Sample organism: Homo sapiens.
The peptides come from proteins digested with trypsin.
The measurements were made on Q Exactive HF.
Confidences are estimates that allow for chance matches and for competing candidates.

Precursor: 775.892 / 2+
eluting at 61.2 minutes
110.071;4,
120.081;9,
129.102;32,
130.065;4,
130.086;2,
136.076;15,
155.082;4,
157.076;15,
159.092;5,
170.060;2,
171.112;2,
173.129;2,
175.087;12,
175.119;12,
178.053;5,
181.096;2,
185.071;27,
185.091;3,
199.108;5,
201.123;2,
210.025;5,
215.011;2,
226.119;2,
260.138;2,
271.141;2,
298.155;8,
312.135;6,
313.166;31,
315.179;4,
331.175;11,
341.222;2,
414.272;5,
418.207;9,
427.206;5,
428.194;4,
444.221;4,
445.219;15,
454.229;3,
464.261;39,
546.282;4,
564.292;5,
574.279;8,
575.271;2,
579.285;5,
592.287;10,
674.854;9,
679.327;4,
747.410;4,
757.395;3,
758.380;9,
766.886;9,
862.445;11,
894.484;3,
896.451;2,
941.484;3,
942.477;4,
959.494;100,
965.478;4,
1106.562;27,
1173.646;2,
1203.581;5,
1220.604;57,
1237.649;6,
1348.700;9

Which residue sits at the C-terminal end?
Arginine (R).

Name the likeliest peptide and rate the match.
W[Oxidation]KNFPSPVDAAFR
Estimated probability: 90%

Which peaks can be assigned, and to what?
175.119 -> y1; 464.261 -> y4; 579.285 -> y5; 862.445 -> y8; 959.494 -> y9; 1106.562 -> y10; 1220.604 -> y11; 1348.700 -> y12; 674.854 -> y12^2; 331.175 -> b2; 445.219 -> b3; 592.287 -> b4; 757.395 -> y7-H2O; 758.380 -> y7-NH3; 941.484 -> y9-H2O; 1203.581 -> y11-NH3; 313.166 -> b2-H2O; 427.206 -> b3-H2O; 428.194 -> b3-NH3; 574.279 -> b4-H2O; 175.087 -> a1; 564.292 -> a4; 766.886 -> precursor-H2O^2; 185.091 -> int. PS; 454.229 -> int. PVDAA; 120.081 -> F immonium; 159.092 -> W immonium

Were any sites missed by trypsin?
Missed cleavage count: 1; located after K2.